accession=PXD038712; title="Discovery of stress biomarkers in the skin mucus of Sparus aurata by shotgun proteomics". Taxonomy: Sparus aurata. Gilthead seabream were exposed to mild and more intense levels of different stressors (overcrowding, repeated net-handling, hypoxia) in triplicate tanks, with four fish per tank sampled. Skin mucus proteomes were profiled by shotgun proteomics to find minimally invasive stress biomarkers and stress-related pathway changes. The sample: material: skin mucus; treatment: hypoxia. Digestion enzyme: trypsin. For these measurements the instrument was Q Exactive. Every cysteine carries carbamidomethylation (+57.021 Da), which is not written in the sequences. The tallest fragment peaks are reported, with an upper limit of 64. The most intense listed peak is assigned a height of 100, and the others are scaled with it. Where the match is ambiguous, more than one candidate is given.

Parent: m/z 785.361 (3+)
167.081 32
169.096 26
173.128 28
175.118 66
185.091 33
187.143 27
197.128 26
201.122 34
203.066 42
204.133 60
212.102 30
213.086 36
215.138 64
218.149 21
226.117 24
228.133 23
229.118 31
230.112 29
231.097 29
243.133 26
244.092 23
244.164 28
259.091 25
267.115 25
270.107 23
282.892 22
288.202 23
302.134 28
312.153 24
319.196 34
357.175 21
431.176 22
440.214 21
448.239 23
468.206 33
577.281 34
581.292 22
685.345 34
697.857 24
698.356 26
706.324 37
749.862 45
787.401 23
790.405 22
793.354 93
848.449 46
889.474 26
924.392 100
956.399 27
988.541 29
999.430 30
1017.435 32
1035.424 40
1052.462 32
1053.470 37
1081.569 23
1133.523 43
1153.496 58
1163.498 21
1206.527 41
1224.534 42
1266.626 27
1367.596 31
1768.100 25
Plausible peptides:
1. SDVEEQDTLLATQMSEEETAK	fairly high, 90%
Chemical formula: C95H156N24O43S | Cleavages seen: 14 of 20 | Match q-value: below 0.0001 | Protein match: RAD50 double strand break repair protein (RAD50, A0A671V2P3) | Position in protein: 766-786 | Species: Sparus aurata
Peaks accounted for: 218.15 = y2 +AK; 319.20 = y3 +T; 448.24 = y4 +E; 577.28 = y5 +E; 706.32 = y6 +E; 793.35 = y7 +S; 924.39 = y8 +M; 1052.46 = y9 +Q; 1153.50 = y10 +T; 1224.53 = y11 +A; 203.07 = b2 +SD; 302.13 = b3 +V; 431.18 = b4 +E; 1017.44 = b9; 201.12 = y2-NH3; 1035.42 = y9-NH3; 1206.53 = y11-H2O; 999.43 = b9-H2O; 1053.47 = y9 M+1